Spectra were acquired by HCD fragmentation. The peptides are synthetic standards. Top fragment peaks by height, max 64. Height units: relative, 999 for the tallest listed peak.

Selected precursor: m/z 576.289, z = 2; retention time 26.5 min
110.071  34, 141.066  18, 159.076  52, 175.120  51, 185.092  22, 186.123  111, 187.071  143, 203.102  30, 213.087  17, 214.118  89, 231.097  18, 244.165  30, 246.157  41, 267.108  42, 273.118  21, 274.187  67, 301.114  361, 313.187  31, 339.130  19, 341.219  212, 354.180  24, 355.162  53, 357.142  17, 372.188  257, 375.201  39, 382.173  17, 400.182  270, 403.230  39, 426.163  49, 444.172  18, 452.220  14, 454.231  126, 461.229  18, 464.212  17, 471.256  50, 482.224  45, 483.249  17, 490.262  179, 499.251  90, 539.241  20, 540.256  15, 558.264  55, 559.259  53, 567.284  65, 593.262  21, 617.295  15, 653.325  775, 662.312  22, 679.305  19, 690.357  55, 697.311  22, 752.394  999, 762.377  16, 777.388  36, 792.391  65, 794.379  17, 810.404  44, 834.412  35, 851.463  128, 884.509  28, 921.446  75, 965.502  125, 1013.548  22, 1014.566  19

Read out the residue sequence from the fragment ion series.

Precursor record: m/z 576.289 | charge 2+ | neutral mass 1150.563 Da.

Starting from water plus a proton (19.018), the y series reads from the C-terminus:
y1 175.120: +156.102 = R
y2 274.187: +99.067 = V
y3 403.230: +129.043 = E
y4 490.262: +87.032 = S
y5 653.325: +163.063 = Y
y6 752.394: +99.069 = V
y7 851.463: +99.069 = V
y8 965.502: +114.039 = N
Remainder from the last y ion to MH+: 186.07 = a mass that would fit W, or A + D, or E + G

Start at 1.007 (a proton) and follow the b series from the N-terminus:
b ion 187.071: +186.064 = a mass that would fit W, or A + D, or E + G
b ion 301.114: +114.043 = N
b ion 400.182: +99.068 = V
b ion 499.251: +99.069 = V
b ion 662.312: +163.061 = Y

From these steps alone: [186.064]NVVYSEVR.

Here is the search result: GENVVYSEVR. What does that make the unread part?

GE accounts for the 186.064 gap (calc. 186.064).
Peptide mass: 1150.562 Da (calculated).

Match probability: 0.99
Annotated peaks: 175.120: y1; 274.187: y2; 403.230: y3; 490.262: y4; 653.325: y5; 752.394: y6; 851.463: y7; 965.502: y8; 187.071: b2; 301.114: b3; 400.182: b4; 499.251: b5; 662.312: b6; 382.173: b4-H2O; 482.224: b5-NH3; 159.076: a2; 273.118: a3; 372.188: a4; 471.256: a5; 567.284: parent-H2O^2; 186.123: int NV-CO; 214.118: int NV; 313.187: int NVV